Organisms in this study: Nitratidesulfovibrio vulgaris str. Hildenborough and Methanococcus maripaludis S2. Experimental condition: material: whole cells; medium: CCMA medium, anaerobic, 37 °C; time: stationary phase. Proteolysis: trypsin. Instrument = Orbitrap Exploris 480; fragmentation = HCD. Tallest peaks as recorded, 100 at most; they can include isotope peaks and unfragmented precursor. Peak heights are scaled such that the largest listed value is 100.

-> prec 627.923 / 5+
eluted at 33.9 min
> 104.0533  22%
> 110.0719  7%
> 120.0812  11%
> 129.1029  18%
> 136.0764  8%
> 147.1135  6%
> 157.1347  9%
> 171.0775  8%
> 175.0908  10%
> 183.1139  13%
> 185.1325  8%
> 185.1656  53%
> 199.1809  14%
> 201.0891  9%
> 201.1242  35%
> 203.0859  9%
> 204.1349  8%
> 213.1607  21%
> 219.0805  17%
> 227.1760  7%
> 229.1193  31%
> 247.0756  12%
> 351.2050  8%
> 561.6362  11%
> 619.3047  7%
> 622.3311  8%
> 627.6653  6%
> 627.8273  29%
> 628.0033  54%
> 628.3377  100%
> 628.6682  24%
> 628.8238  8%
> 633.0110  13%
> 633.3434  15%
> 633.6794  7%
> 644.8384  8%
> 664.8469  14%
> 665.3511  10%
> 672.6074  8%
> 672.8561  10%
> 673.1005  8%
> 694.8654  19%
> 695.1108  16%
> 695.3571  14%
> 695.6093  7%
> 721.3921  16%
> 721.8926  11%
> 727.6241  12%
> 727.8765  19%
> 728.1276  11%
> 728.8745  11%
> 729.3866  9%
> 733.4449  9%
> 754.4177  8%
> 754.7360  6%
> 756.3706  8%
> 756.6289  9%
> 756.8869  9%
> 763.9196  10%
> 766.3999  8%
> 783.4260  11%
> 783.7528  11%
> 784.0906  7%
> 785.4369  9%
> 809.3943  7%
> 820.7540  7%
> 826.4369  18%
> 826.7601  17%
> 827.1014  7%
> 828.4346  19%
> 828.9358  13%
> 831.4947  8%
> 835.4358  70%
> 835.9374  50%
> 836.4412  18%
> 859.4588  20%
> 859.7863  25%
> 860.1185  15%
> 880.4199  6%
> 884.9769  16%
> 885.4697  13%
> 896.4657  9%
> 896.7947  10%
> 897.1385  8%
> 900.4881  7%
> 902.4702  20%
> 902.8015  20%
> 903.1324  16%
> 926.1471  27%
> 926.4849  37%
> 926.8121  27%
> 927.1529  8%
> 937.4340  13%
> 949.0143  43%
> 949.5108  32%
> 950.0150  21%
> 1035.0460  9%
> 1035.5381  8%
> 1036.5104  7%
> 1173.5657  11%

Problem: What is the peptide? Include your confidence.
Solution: LDMAEVESHNIPTEKLGAWLREQHFGK, 99%

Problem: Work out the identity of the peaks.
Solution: 147.1135 is y1, 204.1349 is y2, 351.2050 is y3, 664.8469 is y11²⁺, 721.3921 is y12²⁺, 785.4369 is y13²⁺, 900.4881 is y15²⁺, 949.0143 is y16²⁺, 633.0110 is y16³⁺, 783.4260 is y20³⁺, 826.4369 is y21³⁺, 859.4588 is y22³⁺, 902.4702 is y23³⁺, 926.1471 is y24³⁺, 229.1193 is b2, 129.1029 is y1-H2O, 201.1242 is a2, 104.0533 is M immonium, 110.0719 is H immonium, 120.0812 is F immonium, 633.3434 is y16³⁺+i, 633.6794 is y16³⁺+2i, 665.3511 is y11²⁺+i, 721.8926 is y12²⁺+i, 859.7863 is y22³⁺+i, 860.1185 is y22³⁺+2i, 902.8015 is y23³⁺+i, 903.1324 is y23³⁺+2i, 926.4849 is y24³⁺+i, 926.8121 is y24³⁺+2i, 927.1529 is y24³⁺+3i, 949.5108 is y16²⁺+i, 950.0150 is y16²⁺+2i

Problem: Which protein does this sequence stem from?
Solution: Phosphoenolpyruvate synthase (DVU_1833, Q72B07, Nitratidesulfovibrio vulgaris), residues 1062 to 1088.

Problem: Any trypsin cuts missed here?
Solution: Missed cleavage count: 2; located after K15 and R21.

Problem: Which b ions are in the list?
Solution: b2.